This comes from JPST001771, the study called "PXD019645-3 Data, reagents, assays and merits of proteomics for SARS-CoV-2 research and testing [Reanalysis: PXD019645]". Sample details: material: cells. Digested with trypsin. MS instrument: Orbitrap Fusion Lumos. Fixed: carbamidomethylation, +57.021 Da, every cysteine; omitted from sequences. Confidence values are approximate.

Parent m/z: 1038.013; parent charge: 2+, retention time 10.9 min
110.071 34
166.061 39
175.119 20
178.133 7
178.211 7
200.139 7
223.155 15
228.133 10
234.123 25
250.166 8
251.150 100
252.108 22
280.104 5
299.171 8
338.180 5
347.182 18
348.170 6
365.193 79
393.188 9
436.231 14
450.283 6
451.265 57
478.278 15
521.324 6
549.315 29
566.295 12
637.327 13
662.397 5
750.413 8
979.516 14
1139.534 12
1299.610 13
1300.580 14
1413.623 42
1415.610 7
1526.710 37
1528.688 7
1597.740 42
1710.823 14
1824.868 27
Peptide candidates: {"IHNLALNCCTQLADLYR": 0.99}
Share of listed intensity explained: 81% | Observed mass: 2074.011 Da | Stretches of unproven order: I1-H2, N7-C9, T10-Q11
What each peak is: 110.07 is imm. H; 175.12 is y_1; 200.14 is internal-NL-CO; 223.16 is a_2; 228.13 is internal-NL; 251.15 is b_2; 252.11 is internal-HN; 299.17 is internal-NLA; 338.18 is y_2; 347.18 is b_3-H2O; 348.17 is b_3-NH3; 365.19 is b_3; 436.23 is internal-HNLA; 450.28 is a_4; 451.27 is y_3; 478.28 is b_4; 549.32 is b_5; 566.30 is y_4; 637.33 is y_5; 662.40 is b_6; 750.41 is y_6; 979.52 is y_8; 1413.62 is y_11; 1526.71 is y_12; 1597.74 is y_13; 1710.82 is y_14; 1824.87 is y_15